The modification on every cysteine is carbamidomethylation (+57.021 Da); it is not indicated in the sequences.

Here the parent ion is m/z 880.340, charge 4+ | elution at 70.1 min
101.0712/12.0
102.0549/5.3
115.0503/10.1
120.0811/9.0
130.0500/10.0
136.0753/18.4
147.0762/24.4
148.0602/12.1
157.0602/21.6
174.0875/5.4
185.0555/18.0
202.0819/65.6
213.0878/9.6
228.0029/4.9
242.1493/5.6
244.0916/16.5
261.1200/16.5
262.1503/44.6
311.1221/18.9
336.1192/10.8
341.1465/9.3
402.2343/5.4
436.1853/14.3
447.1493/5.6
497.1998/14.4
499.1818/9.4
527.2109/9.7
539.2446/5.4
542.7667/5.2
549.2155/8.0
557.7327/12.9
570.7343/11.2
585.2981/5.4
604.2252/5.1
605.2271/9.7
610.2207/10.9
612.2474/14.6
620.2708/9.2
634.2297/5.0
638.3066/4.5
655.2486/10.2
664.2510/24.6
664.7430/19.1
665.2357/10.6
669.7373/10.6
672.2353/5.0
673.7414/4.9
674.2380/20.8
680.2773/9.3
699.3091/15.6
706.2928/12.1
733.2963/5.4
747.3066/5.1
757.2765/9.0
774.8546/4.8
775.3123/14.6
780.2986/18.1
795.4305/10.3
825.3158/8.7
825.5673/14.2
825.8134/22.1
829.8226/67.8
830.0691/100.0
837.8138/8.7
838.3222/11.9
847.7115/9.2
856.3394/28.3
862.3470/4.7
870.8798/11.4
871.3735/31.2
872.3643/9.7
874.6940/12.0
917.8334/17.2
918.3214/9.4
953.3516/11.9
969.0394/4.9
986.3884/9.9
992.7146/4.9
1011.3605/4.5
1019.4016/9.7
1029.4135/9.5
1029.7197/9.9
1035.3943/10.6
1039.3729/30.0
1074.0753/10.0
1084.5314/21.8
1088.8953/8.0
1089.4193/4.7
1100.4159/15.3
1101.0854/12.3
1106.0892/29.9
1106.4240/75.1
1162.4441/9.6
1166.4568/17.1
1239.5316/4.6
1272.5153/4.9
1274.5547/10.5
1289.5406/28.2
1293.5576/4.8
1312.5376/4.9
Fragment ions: 262.1503 is y(2)+ +SR, 699.3091 is y(6)+, 871.3735 is y(8)+ +GD, 436.1853 is y(8)++, 986.3884 is y(9)+ +D, 557.7327 is y(10)++ +Q, 780.2986 is y(14)++, 837.8138 is y(15)++ +D, 917.8334 is y(16)++ +C, 953.3516 is y(17)++ +A, 674.2380 is y(18)+++ +D, 1039.3729 is y(19)++ +G, 1088.8953 is y(20)++ +V, 1162.4441 is y(21)++ +F, 969.0394 is y(26)+++, 992.7146 is y(27)+++ +A, 1035.3943 is y(28)+++ +Q, 1106.0892 is y(30)+++ +PD, 829.8226 is y(30)++++, 202.0819 is b(2)+ +SN, 549.2155 is y(10)-NH3++, 185.0555 is b(2)-NH3+, 174.0875 is a(2)+, 244.0916 is int. GDA, 341.1465 is int. PDQ, 527.2109 is int. PDQAD, 101.0712 is imm. Q, 120.0811 is imm. F, 830.0691 is y(30)++++ iso1, 838.3222 is y(15)++ iso1, 1106.4240 is y(30)+++ iso1
Sequence: SNPDQADVDHDFVGDACDSDQDQDGDGHQDSR as its M+1 isotope, probability 0.90
Formula: C136H197N45O64S
Theoretical neutral mass: 3516.3265 Da
Measured neutral mass: 3517.331 Da (M+1 peak)

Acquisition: The sample analysed here came from Homo sapiens. The enzyme used for digestion was trypsin. The spectra were recorded with HCD fragmentation.